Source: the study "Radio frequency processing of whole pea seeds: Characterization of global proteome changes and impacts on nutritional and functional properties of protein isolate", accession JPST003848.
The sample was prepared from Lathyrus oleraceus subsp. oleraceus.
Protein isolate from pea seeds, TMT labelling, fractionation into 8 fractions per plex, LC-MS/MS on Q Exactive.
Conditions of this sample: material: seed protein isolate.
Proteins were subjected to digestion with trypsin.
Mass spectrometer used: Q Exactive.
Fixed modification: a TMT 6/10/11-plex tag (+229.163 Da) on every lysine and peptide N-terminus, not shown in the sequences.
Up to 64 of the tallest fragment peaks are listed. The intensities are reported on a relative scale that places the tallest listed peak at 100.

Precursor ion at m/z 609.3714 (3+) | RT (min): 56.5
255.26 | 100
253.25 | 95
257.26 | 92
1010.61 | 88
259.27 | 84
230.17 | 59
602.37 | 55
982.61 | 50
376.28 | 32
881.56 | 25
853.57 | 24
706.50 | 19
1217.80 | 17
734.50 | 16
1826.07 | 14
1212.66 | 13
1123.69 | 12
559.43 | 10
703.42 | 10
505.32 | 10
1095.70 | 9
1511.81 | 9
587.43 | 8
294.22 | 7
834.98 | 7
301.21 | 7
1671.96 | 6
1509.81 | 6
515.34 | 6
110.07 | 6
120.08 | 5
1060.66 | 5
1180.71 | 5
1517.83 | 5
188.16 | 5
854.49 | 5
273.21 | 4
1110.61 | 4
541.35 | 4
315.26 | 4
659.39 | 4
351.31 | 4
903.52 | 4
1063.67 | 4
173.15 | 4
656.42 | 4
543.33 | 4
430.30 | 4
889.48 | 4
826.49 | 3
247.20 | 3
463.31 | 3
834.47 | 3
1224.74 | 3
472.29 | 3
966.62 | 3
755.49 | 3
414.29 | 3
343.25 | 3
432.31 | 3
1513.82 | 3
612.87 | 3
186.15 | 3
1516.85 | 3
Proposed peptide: KFFEITPEK
Chance of being right: 0.50
Alternative assignments: KFFELTPEK, 0.50
Mass alone cannot separate the I and L versions.
Labelled peaks for the leading candidate: 120.08 -> immonium F | 230.17 -> tag ion | 294.22 -> b1^2+ | 376.28 -> y1 | 505.32 -> y2 | 559.43 -> a1 | 587.43 -> b1 | 602.37 -> y3 | 612.87 -> b6^2+ | 703.42 -> y4 | 706.50 -> a2 | 734.50 -> b2 | 853.57 -> a3 | 881.56 -> b3 | 982.61 -> a4 | 1010.61 -> b4 | 1095.70 -> a5 | 1123.69 -> b5 | 1224.74 -> b6